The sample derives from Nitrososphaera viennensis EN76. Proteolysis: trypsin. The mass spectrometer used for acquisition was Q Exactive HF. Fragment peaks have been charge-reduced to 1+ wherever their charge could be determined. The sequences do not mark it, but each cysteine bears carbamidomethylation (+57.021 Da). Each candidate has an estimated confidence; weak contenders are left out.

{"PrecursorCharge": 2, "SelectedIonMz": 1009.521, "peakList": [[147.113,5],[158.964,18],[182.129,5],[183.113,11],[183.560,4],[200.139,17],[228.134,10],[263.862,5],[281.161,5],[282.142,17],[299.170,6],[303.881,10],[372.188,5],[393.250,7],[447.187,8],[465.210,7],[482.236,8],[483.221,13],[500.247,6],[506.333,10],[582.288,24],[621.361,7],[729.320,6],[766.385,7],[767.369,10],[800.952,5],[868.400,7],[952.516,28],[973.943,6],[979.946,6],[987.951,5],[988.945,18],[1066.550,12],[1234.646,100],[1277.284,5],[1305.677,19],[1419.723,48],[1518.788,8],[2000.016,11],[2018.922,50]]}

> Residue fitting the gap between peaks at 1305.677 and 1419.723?
Spacing 114.046 -> asparagine (N), residue mass 114.043.

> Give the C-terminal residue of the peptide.
Lysine, i.e. K.

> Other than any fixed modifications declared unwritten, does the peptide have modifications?
No, there is none to report.

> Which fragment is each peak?
1234.646 (y11+) | 1419.723 (y13+) | 952.516 (y8+) | 582.288 (b6-NH3+) | 1305.677 (y12+) | 200.139 (a2+) | 282.142 (b3-NH3+) | 483.221 (b5-NH3+) | 1066.550 (y9+) | 228.134 (b2+) | 767.369 (b8-NH3+) | 506.333 (y4+) | 1518.788 (y14+) | 447.187 (int(PYAD)) | 482.236 (b5-H2O+) | 766.385 (b8-H2O+) | 393.250 (y3+) | 621.361 (y5+) | 299.170 (b3+) | 500.247 (b5+) | 281.161 (b3-H2O+) | 372.188 (int(VASN)) | 147.113 (y1+)

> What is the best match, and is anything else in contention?
- QVASNVNAPANPYADIFVK (secure, 99%)

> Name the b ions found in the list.
b2, b3 and b5.

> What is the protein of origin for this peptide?
Phasin domain-containing protein (NVIE_001320, A0A060HG24), residues 68 to 86.